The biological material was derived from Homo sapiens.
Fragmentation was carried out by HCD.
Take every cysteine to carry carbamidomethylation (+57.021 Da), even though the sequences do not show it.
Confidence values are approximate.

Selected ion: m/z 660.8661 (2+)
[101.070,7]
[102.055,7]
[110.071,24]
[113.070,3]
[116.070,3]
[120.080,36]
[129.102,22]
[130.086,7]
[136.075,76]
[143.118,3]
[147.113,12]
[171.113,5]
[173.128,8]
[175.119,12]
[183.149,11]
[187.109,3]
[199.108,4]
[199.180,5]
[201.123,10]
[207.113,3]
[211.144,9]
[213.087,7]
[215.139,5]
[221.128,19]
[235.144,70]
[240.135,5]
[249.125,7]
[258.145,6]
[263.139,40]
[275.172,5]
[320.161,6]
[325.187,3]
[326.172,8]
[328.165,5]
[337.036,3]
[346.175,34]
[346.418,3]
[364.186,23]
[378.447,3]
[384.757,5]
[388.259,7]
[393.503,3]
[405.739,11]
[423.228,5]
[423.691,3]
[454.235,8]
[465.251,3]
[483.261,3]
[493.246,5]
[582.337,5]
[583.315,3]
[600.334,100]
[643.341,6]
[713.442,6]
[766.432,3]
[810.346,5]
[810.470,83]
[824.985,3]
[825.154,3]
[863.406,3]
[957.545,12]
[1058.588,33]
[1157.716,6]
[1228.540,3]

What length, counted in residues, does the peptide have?
11 residues.

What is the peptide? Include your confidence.
YVTFPIPDLQK
Assignment confidence: 99%

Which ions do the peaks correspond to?
600.334  y5
810.470  y7
136.075  immonium Y
235.144  a2
263.139  b2
120.080  immonium F
346.175  b3-H2O
1058.588  y9
364.186  b3
129.102  y1-H2O
221.128  internal-TF-CO
147.113  y1
957.545  y8
183.149  internal-PI-CO
405.739  y7^2
201.123  internal-VT
211.144  internal-PI
173.128  internal-VT-CO
326.172  internal-IPD
388.259  y3
249.125  internal-TF
130.086  y1-NH3
213.087  internal-PD
101.070  immonium Q
258.145  y2-NH3
275.172  y2
493.246  b4-H2O
583.315  y5-NH3

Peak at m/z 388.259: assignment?
At m/z 388.259 the ion is y3, which denotes the last 3 residues (LQK), charge 1+.

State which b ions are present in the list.
b2 and b3.

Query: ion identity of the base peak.
Ion: y5. m/z: 600.334. Corresponds to the last 5 residues (PDLQK), charge 1+.

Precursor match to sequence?
The error is +3.9 ppm, given a calculated m/z of 660.8635.